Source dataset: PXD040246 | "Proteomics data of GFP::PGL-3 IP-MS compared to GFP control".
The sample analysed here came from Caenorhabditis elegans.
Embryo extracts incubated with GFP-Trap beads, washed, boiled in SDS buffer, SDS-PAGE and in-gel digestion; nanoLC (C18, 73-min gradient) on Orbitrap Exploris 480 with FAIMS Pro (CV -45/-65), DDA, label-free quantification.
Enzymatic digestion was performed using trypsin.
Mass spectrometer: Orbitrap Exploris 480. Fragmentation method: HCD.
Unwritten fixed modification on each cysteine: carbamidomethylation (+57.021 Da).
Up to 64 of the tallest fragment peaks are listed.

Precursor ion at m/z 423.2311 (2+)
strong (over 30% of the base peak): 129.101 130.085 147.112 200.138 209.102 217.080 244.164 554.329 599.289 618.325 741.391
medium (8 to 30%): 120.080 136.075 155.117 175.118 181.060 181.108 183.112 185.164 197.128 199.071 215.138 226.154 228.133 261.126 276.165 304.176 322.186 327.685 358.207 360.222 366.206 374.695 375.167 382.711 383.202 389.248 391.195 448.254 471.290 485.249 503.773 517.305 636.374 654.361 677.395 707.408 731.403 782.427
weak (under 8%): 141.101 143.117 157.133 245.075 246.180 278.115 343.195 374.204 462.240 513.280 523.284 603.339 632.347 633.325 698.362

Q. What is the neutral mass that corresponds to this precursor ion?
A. In daltons, 844.448, from (m/z − 1.00728) × 2.

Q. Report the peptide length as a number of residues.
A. The peptide has 7 residues.

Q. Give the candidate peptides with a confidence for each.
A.
- NIM(ox)INPK, 0.99

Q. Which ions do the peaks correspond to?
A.
y(1)-H2O 129.101
y(1)-NH3 130.085
y(1) 147.112
a(2) 200.138
y(2)-H2O 226.154
b(2) 228.133
y(2) 244.164
y(3) 358.207
y(6)^2+ 366.206
b(3) 375.167
y(4) 471.290
y(5)-CH4SO 554.329
y(5) 618.325
y(6) 731.403